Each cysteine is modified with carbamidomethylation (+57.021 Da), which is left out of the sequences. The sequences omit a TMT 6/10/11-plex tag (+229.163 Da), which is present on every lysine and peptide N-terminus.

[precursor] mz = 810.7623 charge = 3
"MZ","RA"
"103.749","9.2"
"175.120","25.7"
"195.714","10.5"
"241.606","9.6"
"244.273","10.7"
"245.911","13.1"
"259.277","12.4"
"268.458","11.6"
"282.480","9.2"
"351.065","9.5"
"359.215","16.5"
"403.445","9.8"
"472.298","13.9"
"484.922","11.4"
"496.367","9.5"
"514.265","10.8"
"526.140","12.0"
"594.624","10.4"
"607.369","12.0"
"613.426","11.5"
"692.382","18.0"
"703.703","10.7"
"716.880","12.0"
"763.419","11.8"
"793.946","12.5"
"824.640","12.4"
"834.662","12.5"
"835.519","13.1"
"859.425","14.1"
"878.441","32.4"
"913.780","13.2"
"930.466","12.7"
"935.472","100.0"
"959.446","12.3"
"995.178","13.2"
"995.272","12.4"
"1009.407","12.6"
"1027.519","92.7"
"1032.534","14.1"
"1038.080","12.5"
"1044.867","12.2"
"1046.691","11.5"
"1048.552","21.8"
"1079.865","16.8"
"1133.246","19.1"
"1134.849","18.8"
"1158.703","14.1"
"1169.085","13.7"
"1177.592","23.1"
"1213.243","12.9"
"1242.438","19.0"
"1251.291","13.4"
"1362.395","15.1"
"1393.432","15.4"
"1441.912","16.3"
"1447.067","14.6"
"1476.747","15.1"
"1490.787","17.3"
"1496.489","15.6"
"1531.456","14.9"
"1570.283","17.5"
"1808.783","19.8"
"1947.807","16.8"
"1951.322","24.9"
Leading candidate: EIYGADGIEILPAAQEQIDR
Certainty: 99%
Chemical formula: C104[13C]4H173N26[15N]O36 | Monoisotopic mass: 2429.2641 Da | Mass error: +0.4 ppm | Explained intensity: 37% | From protein: C-1-tetrahydrofolate synthase, cytoplasmic (MGAL_10B025990, A0A8B6GBK5) | Protein positions: 830-849
Ion assignments: 175.120 y1, 359.215 b1, 472.298 b2, 514.265 y9++, 607.369 a3, 692.382 b4, 763.419 b5, 859.425 y7, 878.441 b6, 930.466 y8, 935.472 b7, 1027.519 y9, 1048.552 b8, 1177.592 b9

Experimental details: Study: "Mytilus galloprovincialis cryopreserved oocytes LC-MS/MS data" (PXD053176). Derived from Mytilus galloprovincialis. Sample conditions: material: oocytes; multiplexed conditions: seawater control, DMSO 1.5 M, ethylene glycol 1.5 M, each cryoprotectant with flash freezing or monitored slow freezing; fraction: 2. The protease here was trypsin. Instrument for these spectra: LTQ Orbitrap Elite.